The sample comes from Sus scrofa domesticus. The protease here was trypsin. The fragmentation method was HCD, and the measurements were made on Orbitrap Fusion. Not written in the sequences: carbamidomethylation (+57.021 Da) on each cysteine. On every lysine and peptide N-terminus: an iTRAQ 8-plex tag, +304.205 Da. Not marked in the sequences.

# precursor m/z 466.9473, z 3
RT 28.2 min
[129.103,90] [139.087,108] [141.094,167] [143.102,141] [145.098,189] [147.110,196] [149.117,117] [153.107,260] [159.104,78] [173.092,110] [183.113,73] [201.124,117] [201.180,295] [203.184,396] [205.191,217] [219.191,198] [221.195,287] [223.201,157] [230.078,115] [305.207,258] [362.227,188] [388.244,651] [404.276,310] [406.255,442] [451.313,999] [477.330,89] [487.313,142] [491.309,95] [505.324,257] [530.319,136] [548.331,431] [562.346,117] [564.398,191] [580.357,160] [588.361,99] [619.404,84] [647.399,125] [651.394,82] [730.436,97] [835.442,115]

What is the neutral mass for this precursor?
The calculation (m/z − 1.00728) × 3 returns 1397.820 Da.

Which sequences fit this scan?
#1 VSGVTAEK [very strong, 99%]

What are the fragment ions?
mz,ion
404.276,b_1
451.313,y_1
491.309,b_2
530.319,b_3-H2O
548.331,b_3
562.346,y_2-H2O
580.357,y_2
619.404,a_4
647.399,b_4
651.394,y_3
730.436,b_5-H2O